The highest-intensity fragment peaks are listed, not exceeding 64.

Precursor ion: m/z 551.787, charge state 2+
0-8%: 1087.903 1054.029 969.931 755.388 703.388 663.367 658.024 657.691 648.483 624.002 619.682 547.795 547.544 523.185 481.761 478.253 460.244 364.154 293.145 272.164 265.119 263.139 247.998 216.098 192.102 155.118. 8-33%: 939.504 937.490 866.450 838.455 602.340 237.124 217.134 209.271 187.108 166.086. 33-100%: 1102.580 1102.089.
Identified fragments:
- y1, 166.086
- y2, 237.124
- y7, 838.455
- y8, 939.504
- b2, 265.119
- b7, 866.450
- b8, 937.490
- b8-H2O++, 460.244
Sequences that fit:
1. YTYRGPKAF (confidence 0.95)
Elemental formula: C53H75N13O13; Theoretical neutral mass: 1101.5607 Da; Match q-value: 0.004; From protein: Splicing factor 3A subunit 3 (SF3A3, Q12874); Stretches of unproven order: Y3-K7

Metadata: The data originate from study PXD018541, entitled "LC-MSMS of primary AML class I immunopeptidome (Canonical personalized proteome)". Sample organism: Homo sapiens. Sample conditions: material: leukemic blasts; clinical group: acute myeloid leukemia; extract: MHC class I peptides. These are peptides measured without any protease digest. The instrument in this experiment was Q Exactive HF.